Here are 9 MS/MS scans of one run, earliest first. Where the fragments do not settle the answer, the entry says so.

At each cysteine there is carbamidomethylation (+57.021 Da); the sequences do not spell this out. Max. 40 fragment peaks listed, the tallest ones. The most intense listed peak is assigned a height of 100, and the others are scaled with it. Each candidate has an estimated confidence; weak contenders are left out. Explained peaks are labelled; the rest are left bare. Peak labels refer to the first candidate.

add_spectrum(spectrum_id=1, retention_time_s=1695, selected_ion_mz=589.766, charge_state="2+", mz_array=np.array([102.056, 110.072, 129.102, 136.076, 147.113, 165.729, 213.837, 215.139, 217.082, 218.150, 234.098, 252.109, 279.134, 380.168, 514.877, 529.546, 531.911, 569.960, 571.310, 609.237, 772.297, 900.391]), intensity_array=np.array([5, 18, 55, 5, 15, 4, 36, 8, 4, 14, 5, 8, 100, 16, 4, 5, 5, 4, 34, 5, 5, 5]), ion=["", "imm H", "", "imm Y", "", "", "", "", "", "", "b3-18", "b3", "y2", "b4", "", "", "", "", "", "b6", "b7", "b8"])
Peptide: GGHQNN(deam)YKPY 0.60; else GGHQN(deam)NYKPY 0.35
These differ only in where the modification sits.

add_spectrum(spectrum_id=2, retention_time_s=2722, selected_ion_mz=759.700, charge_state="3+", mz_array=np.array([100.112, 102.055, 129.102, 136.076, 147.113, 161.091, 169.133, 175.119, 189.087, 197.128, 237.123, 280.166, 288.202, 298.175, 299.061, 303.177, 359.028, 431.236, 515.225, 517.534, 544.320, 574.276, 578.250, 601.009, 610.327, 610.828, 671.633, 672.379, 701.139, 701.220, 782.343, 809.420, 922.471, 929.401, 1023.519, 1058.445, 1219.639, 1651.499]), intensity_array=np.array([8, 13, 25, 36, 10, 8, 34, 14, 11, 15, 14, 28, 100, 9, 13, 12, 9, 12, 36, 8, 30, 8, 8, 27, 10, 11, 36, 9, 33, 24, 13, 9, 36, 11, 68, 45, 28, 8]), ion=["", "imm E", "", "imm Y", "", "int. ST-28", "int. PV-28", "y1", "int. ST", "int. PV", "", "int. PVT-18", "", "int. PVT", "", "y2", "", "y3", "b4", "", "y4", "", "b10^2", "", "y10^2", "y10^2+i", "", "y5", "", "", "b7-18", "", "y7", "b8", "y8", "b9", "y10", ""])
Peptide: VYHDPSTQ(deam)EPVTYSQLQQR 0.98

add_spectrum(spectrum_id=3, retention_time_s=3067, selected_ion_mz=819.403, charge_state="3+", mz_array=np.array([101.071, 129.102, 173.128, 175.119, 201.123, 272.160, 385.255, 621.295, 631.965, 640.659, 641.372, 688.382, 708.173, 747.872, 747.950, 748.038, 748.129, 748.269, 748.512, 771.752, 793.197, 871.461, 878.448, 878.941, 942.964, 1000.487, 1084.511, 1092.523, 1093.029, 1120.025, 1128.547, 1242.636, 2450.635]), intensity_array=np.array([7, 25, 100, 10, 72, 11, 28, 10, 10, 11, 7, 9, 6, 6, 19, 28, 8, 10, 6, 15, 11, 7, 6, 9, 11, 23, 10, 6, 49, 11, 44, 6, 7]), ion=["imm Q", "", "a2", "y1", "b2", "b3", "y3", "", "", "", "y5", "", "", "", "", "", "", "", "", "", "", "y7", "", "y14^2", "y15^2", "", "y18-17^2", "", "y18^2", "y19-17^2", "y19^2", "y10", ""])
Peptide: SLAGQDQEEQKLEQ(deam)ETQQPLR 0.85; else SLAGQDQ(deam)EEQKLEQETQQPLR 0.05
These differ only in where the modification sits.

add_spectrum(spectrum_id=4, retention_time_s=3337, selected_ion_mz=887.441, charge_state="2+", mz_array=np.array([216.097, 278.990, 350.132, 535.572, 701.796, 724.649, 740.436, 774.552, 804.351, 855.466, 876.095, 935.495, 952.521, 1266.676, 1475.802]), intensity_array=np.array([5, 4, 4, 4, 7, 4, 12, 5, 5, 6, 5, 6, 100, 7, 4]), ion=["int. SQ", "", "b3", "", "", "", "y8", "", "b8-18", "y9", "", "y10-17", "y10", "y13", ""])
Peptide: SFDSASQVPN(deam)AAAAAIPR 0.85

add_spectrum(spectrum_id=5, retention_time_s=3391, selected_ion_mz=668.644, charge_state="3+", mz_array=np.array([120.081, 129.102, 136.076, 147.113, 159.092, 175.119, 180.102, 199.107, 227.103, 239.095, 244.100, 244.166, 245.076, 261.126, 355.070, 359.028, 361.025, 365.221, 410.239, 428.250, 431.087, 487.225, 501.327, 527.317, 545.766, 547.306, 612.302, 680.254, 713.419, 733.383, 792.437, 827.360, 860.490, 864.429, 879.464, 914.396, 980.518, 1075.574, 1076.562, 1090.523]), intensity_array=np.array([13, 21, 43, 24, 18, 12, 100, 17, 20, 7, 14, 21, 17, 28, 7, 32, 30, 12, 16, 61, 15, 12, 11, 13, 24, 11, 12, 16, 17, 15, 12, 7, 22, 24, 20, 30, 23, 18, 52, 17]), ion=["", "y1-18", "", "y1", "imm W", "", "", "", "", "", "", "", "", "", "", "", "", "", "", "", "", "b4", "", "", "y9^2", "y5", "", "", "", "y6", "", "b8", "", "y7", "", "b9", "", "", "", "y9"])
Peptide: DNTRPGAN(deam)SPEMWSEAIK 0.85

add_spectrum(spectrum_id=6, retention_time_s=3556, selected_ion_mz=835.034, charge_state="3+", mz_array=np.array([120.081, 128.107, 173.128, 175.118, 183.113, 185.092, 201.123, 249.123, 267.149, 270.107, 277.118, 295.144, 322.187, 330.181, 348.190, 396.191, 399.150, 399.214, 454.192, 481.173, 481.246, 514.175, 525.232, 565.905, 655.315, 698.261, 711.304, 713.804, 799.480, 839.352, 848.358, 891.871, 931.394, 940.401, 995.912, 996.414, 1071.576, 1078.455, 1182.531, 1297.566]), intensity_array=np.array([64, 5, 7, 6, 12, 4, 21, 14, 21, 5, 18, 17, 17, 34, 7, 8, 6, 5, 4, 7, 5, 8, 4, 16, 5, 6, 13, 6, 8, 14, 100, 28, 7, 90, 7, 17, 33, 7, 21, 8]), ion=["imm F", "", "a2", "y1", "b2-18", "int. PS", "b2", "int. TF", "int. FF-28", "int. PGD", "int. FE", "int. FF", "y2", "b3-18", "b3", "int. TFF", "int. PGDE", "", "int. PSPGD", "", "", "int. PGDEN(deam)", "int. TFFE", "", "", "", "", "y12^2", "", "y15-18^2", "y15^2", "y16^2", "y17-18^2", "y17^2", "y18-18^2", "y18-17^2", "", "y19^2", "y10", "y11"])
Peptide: VTFFEPSPGDEN(deam)GTSNKDEEFR 0.90

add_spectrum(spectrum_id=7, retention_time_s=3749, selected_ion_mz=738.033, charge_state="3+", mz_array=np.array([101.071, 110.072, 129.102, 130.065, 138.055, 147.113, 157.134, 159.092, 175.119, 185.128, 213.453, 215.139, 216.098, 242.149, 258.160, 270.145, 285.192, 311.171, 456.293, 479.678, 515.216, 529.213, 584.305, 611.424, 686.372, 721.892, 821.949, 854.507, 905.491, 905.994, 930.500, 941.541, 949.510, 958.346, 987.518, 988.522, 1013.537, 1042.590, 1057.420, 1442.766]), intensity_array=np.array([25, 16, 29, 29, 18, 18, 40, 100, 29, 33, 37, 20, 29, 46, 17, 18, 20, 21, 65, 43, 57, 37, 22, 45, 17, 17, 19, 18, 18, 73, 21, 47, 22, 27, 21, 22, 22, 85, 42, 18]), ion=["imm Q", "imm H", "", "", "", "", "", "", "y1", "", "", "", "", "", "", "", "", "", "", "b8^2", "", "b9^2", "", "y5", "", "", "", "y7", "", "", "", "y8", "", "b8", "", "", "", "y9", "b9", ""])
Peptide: CNLHM(ox)N(deam)GNVITSDQPILLR 0.60; else CNLHM(ox)NGN(deam)VITSDQPILLR 0.15; else CN(deam)LHM(ox)NGNVITSDQPILLR 0.10
These differ only in where the modification sits.

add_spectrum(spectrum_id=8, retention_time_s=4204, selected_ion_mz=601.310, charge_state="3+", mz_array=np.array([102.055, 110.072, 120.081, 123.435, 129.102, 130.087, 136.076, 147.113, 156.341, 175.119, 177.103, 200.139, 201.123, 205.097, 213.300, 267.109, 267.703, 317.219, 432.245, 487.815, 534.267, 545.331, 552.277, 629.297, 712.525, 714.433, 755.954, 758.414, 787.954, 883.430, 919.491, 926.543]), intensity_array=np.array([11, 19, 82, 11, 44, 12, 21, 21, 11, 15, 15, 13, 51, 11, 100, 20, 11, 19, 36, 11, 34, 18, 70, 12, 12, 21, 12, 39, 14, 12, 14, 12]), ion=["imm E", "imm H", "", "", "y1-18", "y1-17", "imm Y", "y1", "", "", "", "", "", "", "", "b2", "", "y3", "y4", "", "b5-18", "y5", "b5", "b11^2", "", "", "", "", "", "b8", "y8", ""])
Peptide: HEVSVPYAM(ox)NLLN(deam)GIK 0.90

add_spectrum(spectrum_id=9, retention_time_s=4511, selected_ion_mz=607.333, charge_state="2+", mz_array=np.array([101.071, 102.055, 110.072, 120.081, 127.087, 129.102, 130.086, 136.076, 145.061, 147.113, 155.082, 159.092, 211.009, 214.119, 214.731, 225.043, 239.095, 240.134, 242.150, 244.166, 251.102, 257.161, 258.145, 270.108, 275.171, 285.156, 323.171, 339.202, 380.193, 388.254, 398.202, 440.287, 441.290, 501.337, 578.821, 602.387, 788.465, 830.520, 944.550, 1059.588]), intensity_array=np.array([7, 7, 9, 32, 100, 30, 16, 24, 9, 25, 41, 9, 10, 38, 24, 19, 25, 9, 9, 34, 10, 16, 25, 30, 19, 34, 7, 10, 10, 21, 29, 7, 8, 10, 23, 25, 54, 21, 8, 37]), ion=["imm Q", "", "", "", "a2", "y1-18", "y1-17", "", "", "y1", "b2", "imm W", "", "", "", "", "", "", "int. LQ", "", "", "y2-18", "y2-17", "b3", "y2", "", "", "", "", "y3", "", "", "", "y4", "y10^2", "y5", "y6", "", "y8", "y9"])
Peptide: GPN(deam)GVWTLLQK 0.99

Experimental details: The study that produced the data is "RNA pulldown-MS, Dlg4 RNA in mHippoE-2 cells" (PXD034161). The biological material was derived from Mus musculus. Digestion of the proteins employed trypsin. Measured on Q Exactive HF.